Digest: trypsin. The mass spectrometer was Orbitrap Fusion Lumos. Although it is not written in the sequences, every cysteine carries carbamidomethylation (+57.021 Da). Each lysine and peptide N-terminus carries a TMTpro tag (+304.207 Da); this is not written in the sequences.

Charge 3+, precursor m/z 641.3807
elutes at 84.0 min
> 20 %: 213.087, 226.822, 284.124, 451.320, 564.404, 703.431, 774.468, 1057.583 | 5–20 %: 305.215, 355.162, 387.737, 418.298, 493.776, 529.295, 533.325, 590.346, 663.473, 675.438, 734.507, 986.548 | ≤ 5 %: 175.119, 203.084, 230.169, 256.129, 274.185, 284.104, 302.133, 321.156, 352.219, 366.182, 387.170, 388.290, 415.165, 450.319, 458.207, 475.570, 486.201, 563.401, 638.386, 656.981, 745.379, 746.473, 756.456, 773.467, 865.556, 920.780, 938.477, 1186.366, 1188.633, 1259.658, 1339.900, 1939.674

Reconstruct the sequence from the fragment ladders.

Taking the precursor at m/z 641.3807 with its charge of 3+, we get a neutral mass of 1921.120 Da.

y series | from C-terminus | start H2O + H+ (19.018):
y1 451.320: +432.302 = K(+304.21)
y2 564.404: +113.084 = L/I
y3 663.473: +99.069 = V
y4 734.507: +71.034 = A
y5 865.556: +131.049 = M
From the last y ion to the whole peptide (MH+): 1056.57 = a gap of unknown composition

From the N-terminus, the b series, with one proton (1.007) as its origin:
b1 418.298: +417.291 = L/I with the terminal +304.21
b2 533.325: +115.027 = possibly D
b3 590.346: +57.021 = G
b4 703.431: +113.085 = L/I
b5 774.468: +71.037 = A
b7 986.548: +212.080 = tentatively D + P, order unknown
b8 1057.583: +71.035 = A
b9 1188.633: +131.050 = M
b10 1259.658: +71.025 = A
MH+ less water exceeds the last b ion by 644.46, corresponding to a gap of unknown composition

So far the sequence reads L{115.027}GLA{212.080}AMAVLK, with masses in place of the unread parts. Any L could be I.

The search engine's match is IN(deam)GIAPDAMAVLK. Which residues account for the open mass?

N(deam) weighs 115.027, for the gap of 115.027.
PD weighs 212.080, for the gap of 212.080.
Peptide mass: 1921.120 Da (calculated).

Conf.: confident
Annotation: b5 774.47, y1 451.32, y2 564.40, internal APD 284.12, b4 703.43, internal PD 213.09, b8 1057.58, y3 663.47, b7 986.55, b3 590.35, y4 734.51, b2 533.33, b1 418.30, a4 675.44, whole tag 305.22, internal APDA 355.16, internal PDAM 415.17, internal PDAMA 486.20, b5-18 756.46, internal AM 203.08, a5 746.47, b9 1188.63, b10 1259.66, y5 865.56